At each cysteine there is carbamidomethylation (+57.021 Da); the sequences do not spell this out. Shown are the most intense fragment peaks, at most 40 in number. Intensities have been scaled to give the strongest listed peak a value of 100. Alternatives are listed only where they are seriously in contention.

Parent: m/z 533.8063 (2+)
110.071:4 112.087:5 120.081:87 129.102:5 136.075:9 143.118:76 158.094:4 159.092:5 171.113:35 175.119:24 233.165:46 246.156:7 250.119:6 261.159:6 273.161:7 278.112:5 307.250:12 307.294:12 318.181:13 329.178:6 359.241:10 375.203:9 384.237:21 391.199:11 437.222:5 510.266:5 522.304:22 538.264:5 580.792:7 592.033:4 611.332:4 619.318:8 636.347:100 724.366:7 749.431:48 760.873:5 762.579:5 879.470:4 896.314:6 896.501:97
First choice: AVFINYIAR
Probability: 0.99
Modified residues: none
Precursor error: +0.9 ppm
Share of listed intensity explained: 84%
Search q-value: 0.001
Annotated peaks: [(112.087, "imm. R-NH3"), (120.081, "imm. F"), (136.075, "imm. Y"), (143.118, "a2"), (158.094, "y1-NH3"), (171.113, "b2"), (175.119, "y1"), (233.165, "int(FI-CO)"), (246.156, "y2"), (250.119, "int(NY-CO)"), (261.159, "int(FI)"), (278.112, "int(NY)"), (318.181, "b3"), (359.241, "y3"), (375.203, "int(FIN)"), (391.199, "int(INY)"), (522.304, "y4"), (538.264, "int(FINY)"), (619.318, "y5-NH3"), (636.347, "y5"), (749.431, "y6"), (879.470, "y7-NH3"), (896.501, "y7")]

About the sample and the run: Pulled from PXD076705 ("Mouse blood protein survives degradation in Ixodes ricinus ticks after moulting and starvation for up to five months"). The sample was obtained from Ixodes ricinus. The sample: material: whole tick protein extract (pooled ticks). Proteolysis: trypsin. These are HCD spectra acquired on Q Exactive HF.